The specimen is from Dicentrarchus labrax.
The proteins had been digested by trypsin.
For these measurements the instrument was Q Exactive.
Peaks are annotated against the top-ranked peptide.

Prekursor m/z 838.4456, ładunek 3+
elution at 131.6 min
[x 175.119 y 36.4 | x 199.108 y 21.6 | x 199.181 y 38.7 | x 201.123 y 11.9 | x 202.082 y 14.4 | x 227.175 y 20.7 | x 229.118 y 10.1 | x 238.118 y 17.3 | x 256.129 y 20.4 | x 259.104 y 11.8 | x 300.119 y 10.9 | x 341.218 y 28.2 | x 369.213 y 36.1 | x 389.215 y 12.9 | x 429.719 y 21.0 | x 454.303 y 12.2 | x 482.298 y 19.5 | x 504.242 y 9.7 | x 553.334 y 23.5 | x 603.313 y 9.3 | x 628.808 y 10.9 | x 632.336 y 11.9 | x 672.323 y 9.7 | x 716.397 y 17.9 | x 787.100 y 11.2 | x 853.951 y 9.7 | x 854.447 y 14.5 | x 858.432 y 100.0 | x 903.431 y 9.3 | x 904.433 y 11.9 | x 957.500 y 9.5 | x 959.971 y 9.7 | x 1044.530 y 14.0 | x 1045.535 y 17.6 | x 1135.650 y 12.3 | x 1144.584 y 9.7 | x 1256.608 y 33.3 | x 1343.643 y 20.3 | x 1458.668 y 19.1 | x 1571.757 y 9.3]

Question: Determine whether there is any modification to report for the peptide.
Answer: Negative.

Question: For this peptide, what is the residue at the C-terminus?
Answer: It is arginine (R).

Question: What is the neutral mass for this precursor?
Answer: The value is 2512.315 Da, the product of (m/z − 1.00728) and 3.

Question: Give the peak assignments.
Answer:
175.119  y1 +R
389.215  y3 +VD
504.242  y4 +D
632.336  y5 +K
858.432  y7 +PE
429.719  y7(2+)
957.500  y8 +V
1044.530  y9 +S
1256.608  y11 +PD
628.808  y11(2+)
1343.643  y12 +S
672.323  y12(2+)
1458.668  y13 +D
1571.757  y14 +L
903.431  y16(2+) +AY
959.971  y17(2+) +L
227.175  b2 +IL
482.298  b5 +PTG
199.181  a2
454.303  a5
199.108  internal PT
201.123  internal LD-28
229.118  internal LD
238.118  internal PTG-18
256.129  internal PTG
300.119  internal DSP
369.213  internal LPTG
553.334  internal PTGLLA
1045.535  y9 M+1

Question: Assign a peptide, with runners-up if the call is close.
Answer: ILPTGLLAYLDSPDSVPEKDVDR
ID confidence: 0.99

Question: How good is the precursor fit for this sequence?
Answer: Computed m/z 838.4426, giving +3.5 ppm error.